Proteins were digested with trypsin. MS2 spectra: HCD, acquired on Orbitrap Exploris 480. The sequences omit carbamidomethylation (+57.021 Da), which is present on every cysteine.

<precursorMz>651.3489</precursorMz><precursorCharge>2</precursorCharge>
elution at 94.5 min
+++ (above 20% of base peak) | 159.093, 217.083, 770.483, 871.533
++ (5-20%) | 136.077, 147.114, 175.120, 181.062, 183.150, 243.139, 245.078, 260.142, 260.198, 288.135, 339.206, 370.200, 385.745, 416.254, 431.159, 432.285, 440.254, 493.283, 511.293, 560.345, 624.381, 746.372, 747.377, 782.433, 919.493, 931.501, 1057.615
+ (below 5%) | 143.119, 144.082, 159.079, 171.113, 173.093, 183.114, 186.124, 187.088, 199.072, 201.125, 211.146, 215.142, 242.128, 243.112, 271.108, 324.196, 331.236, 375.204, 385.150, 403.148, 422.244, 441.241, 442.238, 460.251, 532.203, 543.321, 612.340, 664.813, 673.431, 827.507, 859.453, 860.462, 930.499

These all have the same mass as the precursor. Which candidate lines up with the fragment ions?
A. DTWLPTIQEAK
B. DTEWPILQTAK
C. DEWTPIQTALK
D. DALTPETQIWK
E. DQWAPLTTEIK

C; DEWTPIQTALK.

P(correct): 0.90
Fragment assignments: y(1) at 147.114, immonium W at 159.093, int. TA at 173.093, int. PI-CO at 183.150, int. PI at 211.146, a(2) at 217.083, b(2) at 245.078, int. WT-CO at 260.142, y(2) at 260.198, int. WT at 288.135, y(3) at 331.236, int. PIQ at 339.206, y(7) 2+ at 385.745, b(3) at 431.159, y(4) at 432.285, int. TPIQ at 440.254, int. PIQTA at 511.293, b(4) at 532.203, y(5)-NH3 at 543.321, y(5) at 560.345, y(6) at 673.431, y(7) at 770.483, y(8) at 871.533, y(9) at 1057.615